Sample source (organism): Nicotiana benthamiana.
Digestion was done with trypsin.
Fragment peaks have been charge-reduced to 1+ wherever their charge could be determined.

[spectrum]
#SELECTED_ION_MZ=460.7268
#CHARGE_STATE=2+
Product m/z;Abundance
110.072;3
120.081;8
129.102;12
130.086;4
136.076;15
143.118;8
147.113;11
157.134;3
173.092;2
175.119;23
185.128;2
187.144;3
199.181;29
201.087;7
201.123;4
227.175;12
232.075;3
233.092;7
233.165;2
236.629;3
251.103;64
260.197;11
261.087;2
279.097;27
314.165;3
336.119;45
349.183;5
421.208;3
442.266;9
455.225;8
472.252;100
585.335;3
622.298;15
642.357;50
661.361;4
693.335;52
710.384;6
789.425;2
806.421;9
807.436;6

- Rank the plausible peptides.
  DYGIPAER
Est. probability: 0.90
Other contenders: none in contention

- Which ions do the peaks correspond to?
  Imm-Y 136.076, internal AE-CO 173.092, y1 175.119, internal AE 201.087, y4^2+ 236.629, a2 251.103, b2-H2O 261.087, b2 279.097, b3 336.119, y4-NH3 455.225, y4 472.252, y5 585.335, y6 642.357

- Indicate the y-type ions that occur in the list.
  y1, y4, y5 and y6.

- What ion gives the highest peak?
  At m/z 472.252 the ion is y4, which denotes the last 4 residues (PAER), charge 1+.

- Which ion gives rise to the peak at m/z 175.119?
  Assignment for m/z 175.119: y1, i.e. the last residue (R), charge 1+.